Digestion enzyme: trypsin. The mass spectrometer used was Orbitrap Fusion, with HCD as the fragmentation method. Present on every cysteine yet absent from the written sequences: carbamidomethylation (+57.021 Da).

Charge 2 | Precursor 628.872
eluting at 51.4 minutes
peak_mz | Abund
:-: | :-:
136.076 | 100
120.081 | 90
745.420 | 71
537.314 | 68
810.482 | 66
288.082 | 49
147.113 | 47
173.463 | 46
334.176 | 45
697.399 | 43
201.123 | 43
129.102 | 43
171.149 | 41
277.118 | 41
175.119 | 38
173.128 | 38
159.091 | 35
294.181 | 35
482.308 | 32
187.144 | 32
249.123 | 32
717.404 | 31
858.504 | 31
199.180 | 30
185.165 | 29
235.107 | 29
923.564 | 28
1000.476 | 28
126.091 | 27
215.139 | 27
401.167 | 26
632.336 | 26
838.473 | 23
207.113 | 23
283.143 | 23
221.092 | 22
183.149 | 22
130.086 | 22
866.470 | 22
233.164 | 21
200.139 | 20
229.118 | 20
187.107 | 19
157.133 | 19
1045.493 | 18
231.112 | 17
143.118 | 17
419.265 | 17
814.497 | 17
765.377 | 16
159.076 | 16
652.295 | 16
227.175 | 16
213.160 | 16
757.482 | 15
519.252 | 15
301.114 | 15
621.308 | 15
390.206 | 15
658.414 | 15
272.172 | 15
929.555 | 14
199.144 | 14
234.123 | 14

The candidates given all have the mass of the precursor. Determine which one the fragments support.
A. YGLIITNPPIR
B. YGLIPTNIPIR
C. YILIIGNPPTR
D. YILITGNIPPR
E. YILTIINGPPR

Answer: A (YGLIITNPPIR). Matched b and y ions: 7 for A, 5 for B, 1 for C, 3 for D and 2 for E.

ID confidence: very strong
Peak assignments:
175.119 y1
482.308 y4
697.399 y6
810.482 y7
923.564 y8
221.092 b2
334.176 b3
136.076 immonium Y